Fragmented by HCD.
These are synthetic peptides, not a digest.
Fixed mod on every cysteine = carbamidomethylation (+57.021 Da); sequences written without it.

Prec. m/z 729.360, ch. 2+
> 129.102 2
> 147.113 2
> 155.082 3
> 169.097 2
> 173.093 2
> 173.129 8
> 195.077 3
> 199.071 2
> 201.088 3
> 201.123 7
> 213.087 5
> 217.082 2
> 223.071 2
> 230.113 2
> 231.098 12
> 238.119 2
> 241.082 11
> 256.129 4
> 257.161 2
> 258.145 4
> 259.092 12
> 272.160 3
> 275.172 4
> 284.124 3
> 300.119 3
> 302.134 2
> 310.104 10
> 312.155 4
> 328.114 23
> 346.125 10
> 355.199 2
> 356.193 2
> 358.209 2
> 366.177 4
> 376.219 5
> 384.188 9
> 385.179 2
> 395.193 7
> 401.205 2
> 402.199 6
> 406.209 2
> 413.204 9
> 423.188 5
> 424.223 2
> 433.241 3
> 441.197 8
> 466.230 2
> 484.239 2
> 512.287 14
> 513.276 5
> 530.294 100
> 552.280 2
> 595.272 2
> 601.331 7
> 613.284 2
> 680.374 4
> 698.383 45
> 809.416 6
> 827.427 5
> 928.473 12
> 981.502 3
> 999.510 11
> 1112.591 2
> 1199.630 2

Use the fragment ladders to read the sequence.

The precursor at m/z 729.360 with charge 2+ has a neutral mass of 1456.705 Da.

The y-ion series, read from the C-terminus, with a start of 19.018 (water plus a proton):
y1 147.113: +128.095 = K
y2 275.172: +128.059 = Q
y3 376.219: +101.047 = T
y4 433.241: +57.022 = G
y5 530.294: +97.053 = P
y6 601.331: +71.037 = A
y7 698.383: +97.052 = P
y8 827.427: +129.044 = E
y9 928.473: +101.046 = T
y10 999.510: +71.037 = A
y11 1112.591: +113.081 = L/I
y12 1199.630: +87.039 = S
Last y ion to MH+: 258.08 = tentatively E + E

b-ion ladder, read starting at the N-terminus, from a single proton (1.007):
b2 259.092: +258.085 = tentatively E + E
b3 346.125: +87.033 = S

From these steps alone: [258.085 Da]SLATEPAPGTQK. L = Leu or Ile.

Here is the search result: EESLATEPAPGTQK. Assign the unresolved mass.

EE weighs 258.085, for the gap of 258.085.
The peptide's calculated mass is 1456.705 Da.

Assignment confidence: 0.99
Assigned peaks: 129.102: y1-H2O; 147.113: y1; 155.082: internal-PG; 169.097: internal-PA; 173.093: internal-AT; 173.129: internal-SL-CO; 199.071: internal-ES-H2O; 201.123: internal-SL; 217.082: internal-ES; 230.113: internal-TQ; 231.098: a2; 238.119: internal-PGT-H2O; 241.082: b2-H2O; 256.129: internal-PGT; 257.161: y2-H2O; 258.145: y2-NH3; 259.092: b2; 272.160: internal-SLA; 275.172: y2; 284.124: internal-ATE-H2O; 302.134: internal-ATE; 328.114: b3-H2O; 346.125: b3; 358.209: y3-H2O; 376.219: y3; 384.188: internal-PGTQ; 395.193: internal-EPAP; 401.205: internal-ESLA; 424.223: internal-PAPGT; 433.241: y4; 441.197: b4-H2O; 512.287: y5-H2O; 530.294: y5; 552.280: internal-PAPGTQ; 601.331: y6; 613.284: b6-H2O; 680.374: y7-H2O; 698.383: y7; 809.416: y8-H2O; 827.427: y8; 928.473: y9; 981.502: y10-H2O; 999.510: y10; 1112.591: y11; 1199.630: y12